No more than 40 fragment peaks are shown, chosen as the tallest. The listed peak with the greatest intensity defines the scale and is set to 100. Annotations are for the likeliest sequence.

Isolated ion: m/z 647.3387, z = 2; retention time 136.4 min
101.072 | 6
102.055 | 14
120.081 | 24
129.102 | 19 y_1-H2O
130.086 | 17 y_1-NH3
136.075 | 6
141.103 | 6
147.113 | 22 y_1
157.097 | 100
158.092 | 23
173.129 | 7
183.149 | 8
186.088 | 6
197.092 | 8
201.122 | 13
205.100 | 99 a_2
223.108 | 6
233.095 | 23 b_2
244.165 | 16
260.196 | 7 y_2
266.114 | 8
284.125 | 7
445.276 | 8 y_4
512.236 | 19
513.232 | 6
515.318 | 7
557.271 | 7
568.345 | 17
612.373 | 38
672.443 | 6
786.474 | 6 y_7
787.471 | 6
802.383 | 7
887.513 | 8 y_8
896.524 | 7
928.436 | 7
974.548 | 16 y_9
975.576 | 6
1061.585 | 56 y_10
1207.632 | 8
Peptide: TMSSTDLLNALK (confidence 99%)
Modifications: none | Mass error: -1.4 ppm | Share of listed intensity explained: 41% | Backbone bonds with an ion: 7 of 11 | Order taken from the database: T1-M2, D6-L8, N9-A10

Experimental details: Biological source: Homo sapiens. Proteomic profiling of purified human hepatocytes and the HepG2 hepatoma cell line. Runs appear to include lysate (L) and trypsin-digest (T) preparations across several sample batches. Sample details: method: Q Exactive, LC-MS/MS. For these spectra the fragmentation method was HCD.